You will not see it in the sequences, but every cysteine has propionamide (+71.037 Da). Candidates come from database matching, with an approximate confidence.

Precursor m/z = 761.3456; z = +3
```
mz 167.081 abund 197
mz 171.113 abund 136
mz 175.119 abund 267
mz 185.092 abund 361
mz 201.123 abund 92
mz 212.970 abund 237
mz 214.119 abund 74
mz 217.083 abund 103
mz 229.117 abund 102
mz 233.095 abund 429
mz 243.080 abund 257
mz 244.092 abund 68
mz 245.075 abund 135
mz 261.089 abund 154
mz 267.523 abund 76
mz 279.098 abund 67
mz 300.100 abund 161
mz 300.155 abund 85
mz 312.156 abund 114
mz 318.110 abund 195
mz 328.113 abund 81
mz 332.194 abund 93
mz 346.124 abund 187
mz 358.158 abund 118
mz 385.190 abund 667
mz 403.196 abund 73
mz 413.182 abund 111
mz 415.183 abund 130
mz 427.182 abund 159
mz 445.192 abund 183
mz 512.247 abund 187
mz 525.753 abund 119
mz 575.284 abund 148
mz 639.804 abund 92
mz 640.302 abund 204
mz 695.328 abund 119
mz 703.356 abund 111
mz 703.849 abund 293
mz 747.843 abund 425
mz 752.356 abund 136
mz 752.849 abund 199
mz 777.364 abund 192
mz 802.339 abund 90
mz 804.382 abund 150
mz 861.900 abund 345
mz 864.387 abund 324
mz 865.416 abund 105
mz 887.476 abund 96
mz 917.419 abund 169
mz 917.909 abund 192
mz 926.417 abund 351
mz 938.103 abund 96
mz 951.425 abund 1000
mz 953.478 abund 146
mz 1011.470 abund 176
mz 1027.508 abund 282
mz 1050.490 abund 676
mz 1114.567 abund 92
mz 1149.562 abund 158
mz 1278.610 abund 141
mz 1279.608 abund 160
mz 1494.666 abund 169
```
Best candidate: EMGIEDISEEVVSSHQSYSR
Confidence: 99%
PTMs: none
Elemental formula: C94H148N26O38S
Mass error: -0.8 ppm
Bonds covered: 15 of 19
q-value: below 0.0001
Source protein: CD34 molecule (CD34, A0A3Q1LL53)
Measured neutral mass: 2281.015 Da
Fragment annotation: [(171.113, "int GI"), (175.119, "y1"), (201.123, "int IS"), (217.083, "int SE"), (229.117, "int DI"), (233.095, "a2"), (243.080, "b2-H2O"), (245.075, "int ED"), (261.089, "b2"), (300.100, "b3-H2O"), (300.155, "int GIE"), (318.110, "b3"), (328.113, "int SEE-H2O"), (346.124, "int SEE"), (358.158, "int IED"), (413.182, "b4-H2O"), (415.183, "int GIED"), (445.192, "int EDIS"), (512.247, "y4"), (525.753, "y9++"), (575.284, "y10++"), (639.804, "y11++"), (640.302, "y5"), (695.328, "y12-H2O++"), (747.843, "y13++"), (777.364, "y6"), (804.382, "y14++"), (861.900, "y15++"), (864.387, "y7"), (917.419, "y16-H2O++"), (917.909, "y16-NH3++"), (926.417, "y16++"), (951.425, "y8"), (1011.470, "y18++"), (1050.490, "y9"), (1149.562, "y10"), (1278.610, "y11"), (1279.608, "y11 M+1"), (1494.666, "y13")]

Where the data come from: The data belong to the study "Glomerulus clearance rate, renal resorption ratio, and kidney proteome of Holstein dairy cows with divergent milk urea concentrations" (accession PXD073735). Origin (species): Bos taurus. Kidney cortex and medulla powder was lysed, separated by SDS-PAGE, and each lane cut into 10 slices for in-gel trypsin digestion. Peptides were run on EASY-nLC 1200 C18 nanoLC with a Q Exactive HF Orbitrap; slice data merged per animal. Conditions of this sample: strain: German Holstein; material: kidney cortex and medulla; medium: total mixed ration, 15% crude protein. Digestion was done with trypsin. Measured on Q Exactive HF.